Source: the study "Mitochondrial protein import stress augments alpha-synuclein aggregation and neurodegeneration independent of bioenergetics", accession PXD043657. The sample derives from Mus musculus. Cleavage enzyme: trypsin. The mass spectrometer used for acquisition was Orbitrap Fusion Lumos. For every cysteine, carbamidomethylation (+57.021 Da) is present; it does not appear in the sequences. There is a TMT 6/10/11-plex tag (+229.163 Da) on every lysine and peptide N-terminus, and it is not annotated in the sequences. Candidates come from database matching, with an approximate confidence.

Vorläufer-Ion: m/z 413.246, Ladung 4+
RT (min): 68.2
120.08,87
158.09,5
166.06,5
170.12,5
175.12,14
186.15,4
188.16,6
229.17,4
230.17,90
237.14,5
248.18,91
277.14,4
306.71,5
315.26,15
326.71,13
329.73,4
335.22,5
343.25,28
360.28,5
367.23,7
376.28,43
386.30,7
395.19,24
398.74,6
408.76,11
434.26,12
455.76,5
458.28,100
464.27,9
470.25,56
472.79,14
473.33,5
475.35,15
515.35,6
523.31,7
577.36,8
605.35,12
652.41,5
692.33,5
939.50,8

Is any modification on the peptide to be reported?
The answer is no.

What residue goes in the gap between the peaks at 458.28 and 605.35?
Subtraction gives 147.07, which matches the residue mass of phenylalanine (F) (147.07).

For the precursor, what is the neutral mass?
By the relation M = (m/z − 1.00728) × 4, M is 1648.955 Da.

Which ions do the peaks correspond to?
120.08 = Imm-F, 230.17 = cleaved tag, 315.26 = a1, 326.71 = y3-NH3^2, 335.22 = y3^2, 343.25 = b1, 376.28 = y1, 408.76 = y4^2, 458.28 = b2, 464.27 = y5-NH3^2, 472.79 = y5^2, 515.35 = y2-NH3, 523.31 = y6^2, 577.36 = a3, 605.35 = b3, 652.41 = y3-NH3

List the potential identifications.
LDFTQFHRK
Match probability: 99%

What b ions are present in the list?
b1, b2 and b3.

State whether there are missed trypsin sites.
The sequence shows 1: after R8.

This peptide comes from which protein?
CBP80/20-dependent translation initiation factor (Ctif, Q6PEE2), residues 120 to 128.